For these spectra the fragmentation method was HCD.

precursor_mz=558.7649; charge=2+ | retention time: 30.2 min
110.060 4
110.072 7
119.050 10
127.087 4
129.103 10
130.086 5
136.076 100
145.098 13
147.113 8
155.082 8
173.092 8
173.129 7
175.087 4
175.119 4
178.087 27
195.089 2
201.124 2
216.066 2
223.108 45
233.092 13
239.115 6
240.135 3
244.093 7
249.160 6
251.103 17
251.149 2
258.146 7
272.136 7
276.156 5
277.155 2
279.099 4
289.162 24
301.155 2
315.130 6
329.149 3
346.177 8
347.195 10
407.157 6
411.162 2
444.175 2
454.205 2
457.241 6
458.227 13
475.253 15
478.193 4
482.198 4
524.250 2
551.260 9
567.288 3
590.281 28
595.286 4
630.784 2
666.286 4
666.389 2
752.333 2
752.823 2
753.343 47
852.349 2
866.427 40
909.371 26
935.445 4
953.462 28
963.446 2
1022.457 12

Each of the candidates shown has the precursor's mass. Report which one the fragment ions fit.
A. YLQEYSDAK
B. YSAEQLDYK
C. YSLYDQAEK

Answer: C

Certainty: 0.99
Marked peaks:
imm Y 136.076
y_6 753.343
a_2 223.108
y_7 866.427
y_5 590.281
y_8 953.462
b_2 251.103
y_4 475.253
b_2-H2O 233.092
y_4-NH3 458.227
y_1-H2O 129.103
y_3 347.195
y_1 147.113
b_3-H2O 346.177
DQ internal 244.093
SL-CO internal 173.129
y_2-H2O 258.146
LY-CO internal 249.160
DQA internal 315.130
YDQ internal 407.157
y_4-H2O 457.241
y_1-NH3 130.086
y_2 276.156
YDQA internal 478.193
y_8-H2O 935.445
YD internal 279.099
QAE internal 329.149
LY internal 277.155
DQAE internal 444.175
SL internal 201.124
b_6-H2O 752.333